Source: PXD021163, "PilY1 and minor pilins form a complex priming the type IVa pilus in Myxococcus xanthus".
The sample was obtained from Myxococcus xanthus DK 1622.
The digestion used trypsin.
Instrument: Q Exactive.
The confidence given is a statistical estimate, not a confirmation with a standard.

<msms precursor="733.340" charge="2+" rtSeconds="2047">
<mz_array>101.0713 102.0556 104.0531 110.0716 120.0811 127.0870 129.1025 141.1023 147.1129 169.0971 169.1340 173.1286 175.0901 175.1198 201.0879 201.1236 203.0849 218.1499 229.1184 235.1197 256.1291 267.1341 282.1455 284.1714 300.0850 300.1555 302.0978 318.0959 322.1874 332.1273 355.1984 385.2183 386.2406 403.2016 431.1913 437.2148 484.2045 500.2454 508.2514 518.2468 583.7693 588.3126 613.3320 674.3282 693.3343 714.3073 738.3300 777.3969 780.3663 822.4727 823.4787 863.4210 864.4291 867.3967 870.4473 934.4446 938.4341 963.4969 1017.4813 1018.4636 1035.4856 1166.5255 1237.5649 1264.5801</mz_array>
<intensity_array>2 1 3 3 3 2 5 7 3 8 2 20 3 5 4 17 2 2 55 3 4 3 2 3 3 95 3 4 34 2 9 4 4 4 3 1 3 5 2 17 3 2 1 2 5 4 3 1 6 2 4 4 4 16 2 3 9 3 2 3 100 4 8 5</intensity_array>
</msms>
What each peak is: 175.1198 (y1); 322.1874 (y2); 437.2148 (y3); 508.2514 (y4); 693.3343 (y6); 780.3663 (y7); 867.3967 (y8); 938.4341 (y9); 1035.4856 (y10); 518.2468 (y10++); 1166.5255 (y11); 583.7693 (y11++); 1237.5649 (y12); 229.1184 (b2); 300.1555 (b3); 1017.4813 (y10-H2O); 1018.4636 (y10-NH3); 282.1455 (b3-H2O); 201.1236 (a2); 141.1023 (internal-PA-CO); 169.0971 (internal-PA); 175.0901 (internal-AM-CO); 201.0879 (internal-EA); 203.0849 (internal-AM); 256.1291 (internal-PAS); 332.1273 (internal-EAM); 101.0713 (immonium Q); 102.0556 (immonium E); 104.0531 (immonium M); 120.0811 (immonium F)
Top hit: VEAMPASSGQADFR (confidence 0.99)
Modified residues: none
Calculated monoisotopic mass: 1464.6667 Da
Share of listed intensity explained: 77%
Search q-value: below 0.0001
Protein match: DnaJ domain protein (MXAN_3349, Q1D726)
Taxon: Myxococcus xanthus